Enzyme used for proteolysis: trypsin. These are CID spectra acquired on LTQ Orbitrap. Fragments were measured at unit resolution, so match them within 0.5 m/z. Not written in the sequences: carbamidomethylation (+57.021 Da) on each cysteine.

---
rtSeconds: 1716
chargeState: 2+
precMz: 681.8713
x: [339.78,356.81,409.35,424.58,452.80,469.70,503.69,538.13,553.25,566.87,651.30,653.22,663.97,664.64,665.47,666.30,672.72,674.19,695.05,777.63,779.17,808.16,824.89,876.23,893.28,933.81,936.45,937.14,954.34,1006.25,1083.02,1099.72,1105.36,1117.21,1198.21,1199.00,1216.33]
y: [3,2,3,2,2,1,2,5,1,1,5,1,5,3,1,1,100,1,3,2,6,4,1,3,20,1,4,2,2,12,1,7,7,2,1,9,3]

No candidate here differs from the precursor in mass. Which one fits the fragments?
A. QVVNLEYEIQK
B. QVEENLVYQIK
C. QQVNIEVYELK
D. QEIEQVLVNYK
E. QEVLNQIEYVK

Result: E, QEVLNQIEYVK. Matched b and y ion counts: 1 for A, 4 for B, 3 for C, 4 for D and 13 for E.

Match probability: 0.99
Peaks accounted for: 339.78 b3-NH3 | 538.13 y4 | 651.30 y5 | 672.72 p-H2O++ | 695.05 b6-NH3 | 779.17 y6 | 808.16 b7-NH3 | 876.23 y7-NH3 | 893.28 y7 | 936.45 b8-H2O | 1006.25 y8 | 1105.36 y9